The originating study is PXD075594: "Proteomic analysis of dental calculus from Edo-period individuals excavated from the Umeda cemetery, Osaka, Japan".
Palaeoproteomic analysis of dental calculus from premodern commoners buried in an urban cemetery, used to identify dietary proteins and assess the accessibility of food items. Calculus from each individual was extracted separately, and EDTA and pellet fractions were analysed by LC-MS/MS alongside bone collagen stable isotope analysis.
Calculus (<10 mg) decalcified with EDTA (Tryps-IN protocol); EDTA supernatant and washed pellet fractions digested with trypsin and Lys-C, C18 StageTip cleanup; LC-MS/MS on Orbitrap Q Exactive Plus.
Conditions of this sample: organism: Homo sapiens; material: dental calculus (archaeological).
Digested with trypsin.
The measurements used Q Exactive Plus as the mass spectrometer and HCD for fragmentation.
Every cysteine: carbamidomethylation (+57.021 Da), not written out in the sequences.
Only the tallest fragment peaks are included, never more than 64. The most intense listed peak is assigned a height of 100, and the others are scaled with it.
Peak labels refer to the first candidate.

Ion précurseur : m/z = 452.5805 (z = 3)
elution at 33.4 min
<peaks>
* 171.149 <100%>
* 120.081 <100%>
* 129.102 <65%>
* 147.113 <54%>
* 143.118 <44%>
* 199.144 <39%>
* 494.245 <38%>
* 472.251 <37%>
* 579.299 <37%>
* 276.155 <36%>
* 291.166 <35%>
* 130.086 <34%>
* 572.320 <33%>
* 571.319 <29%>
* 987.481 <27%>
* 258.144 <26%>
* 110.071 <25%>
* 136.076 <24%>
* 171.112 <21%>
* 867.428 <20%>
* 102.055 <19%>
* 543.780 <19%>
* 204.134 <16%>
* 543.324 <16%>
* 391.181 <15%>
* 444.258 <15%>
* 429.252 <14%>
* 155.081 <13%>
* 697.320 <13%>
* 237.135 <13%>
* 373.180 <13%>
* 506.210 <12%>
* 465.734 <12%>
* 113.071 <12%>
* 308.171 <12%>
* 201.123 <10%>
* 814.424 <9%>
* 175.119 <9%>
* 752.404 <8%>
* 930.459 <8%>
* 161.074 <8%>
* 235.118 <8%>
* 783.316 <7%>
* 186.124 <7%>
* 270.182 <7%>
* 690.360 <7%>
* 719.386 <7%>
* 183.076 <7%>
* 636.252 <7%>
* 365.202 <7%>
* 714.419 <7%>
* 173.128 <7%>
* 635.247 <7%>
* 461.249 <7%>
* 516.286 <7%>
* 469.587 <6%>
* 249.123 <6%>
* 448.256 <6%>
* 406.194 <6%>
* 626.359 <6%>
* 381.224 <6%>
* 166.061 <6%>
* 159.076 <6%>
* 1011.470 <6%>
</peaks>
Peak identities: 129.102 is y1-H2O; 130.086 is y1-NH3; 147.113 is y1; 171.149 is a2; 186.124 is y2-H2O; 199.144 is b2; 204.134 is y2; 270.182 is b3; 291.166 is y3; 406.194 is y4; 465.734 is y9^2+; 494.245 is y10^2+; 543.780 is y11^2+; 579.299 is y12^2+; 930.459 is y9; 987.481 is y10
Candidate peptides:
1. VVAVGPGRVDDSGK (confident)
Modifications: none | Formula: C57H98N18O20 | Monoisotopic mass: 1354.7205 Da | Precursor mass error: -0.6 ppm | Matched intensity: 41% | Cleavages seen: 8 of 13 | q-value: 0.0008 | Precursor neutral mass: 1354.720 Da